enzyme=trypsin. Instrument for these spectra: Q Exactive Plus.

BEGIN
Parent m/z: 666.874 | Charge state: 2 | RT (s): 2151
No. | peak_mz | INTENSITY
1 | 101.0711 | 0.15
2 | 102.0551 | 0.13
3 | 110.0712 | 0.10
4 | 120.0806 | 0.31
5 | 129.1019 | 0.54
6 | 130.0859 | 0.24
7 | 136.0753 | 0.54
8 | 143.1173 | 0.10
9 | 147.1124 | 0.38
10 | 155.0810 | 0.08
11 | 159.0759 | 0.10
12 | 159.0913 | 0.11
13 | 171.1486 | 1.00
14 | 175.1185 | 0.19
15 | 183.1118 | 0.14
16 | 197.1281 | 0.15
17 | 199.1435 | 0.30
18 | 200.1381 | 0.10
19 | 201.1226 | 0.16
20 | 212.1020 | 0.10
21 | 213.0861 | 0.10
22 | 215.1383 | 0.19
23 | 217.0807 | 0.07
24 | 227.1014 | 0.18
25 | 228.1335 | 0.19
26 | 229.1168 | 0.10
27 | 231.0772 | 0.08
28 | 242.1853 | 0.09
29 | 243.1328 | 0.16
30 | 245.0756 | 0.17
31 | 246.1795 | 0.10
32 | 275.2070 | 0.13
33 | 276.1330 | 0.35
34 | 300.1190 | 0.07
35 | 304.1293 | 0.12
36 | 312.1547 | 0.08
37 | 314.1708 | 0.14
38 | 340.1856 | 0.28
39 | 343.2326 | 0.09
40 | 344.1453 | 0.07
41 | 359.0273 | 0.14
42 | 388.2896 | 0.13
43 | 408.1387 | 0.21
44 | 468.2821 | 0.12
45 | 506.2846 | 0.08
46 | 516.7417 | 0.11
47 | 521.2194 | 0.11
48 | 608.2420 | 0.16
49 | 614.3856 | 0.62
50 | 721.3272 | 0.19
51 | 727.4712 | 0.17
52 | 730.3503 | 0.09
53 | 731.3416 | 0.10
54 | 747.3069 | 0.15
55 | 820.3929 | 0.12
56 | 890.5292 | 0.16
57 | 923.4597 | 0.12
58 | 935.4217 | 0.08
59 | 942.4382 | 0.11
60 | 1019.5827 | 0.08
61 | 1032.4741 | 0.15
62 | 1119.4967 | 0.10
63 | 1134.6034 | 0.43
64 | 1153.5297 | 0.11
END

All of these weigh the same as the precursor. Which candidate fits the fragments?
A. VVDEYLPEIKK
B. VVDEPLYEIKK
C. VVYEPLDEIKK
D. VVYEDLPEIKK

Option A: VVDEYLPEIKK.

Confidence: secure, 99%
Peak assignments: a2+ at 171.1486; y5+ at 614.3856; y1-H2O+ at 129.1019; imm(Y) at 136.0753; y9+ at 1134.6034; y1+ at 147.1124; b2+ at 199.1435; int(LPE) at 340.1856; y1-NH3+ at 130.0859; int(DEY) at 408.1387; y6+ at 727.4712; y7+ at 890.5292; b3+ at 314.1708; y2+ at 275.2070; imm(E) at 102.0551; y3+ at 388.2896; int(PEIK) at 468.2821; int(DEYL) at 521.2194; y8+ at 1019.5827; int(VDE) at 344.1453